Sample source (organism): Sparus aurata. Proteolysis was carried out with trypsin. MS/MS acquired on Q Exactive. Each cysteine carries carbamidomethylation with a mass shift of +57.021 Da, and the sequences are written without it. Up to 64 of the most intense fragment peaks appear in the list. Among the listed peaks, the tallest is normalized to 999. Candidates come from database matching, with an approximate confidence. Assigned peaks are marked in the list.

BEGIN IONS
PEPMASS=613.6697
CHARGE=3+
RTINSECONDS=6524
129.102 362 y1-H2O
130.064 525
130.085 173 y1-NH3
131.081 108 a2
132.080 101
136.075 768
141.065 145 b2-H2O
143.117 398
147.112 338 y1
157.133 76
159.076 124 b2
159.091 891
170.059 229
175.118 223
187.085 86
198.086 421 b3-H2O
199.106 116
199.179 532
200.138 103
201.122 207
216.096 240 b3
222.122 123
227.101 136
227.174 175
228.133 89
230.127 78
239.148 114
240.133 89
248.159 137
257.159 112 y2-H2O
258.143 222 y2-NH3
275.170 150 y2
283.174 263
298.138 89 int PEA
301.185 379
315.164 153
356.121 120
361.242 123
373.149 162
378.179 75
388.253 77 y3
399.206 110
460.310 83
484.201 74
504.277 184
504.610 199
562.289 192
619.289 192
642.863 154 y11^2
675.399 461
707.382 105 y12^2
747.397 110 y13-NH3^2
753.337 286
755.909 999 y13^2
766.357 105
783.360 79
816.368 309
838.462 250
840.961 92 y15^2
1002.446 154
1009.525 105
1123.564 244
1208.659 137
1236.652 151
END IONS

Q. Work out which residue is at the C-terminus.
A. Lysine, K.

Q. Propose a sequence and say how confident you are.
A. GTGIPEAVDRDLLNIQK (confidence 0.99)
Likely also present: KEENLSDWYSQVITK, charge 3, m/z 613.98; its peaks: y2 248.159, y3 361.242, y4 460.310, y6 675.399, b7 816.368, y7 838.462, b8 1002.446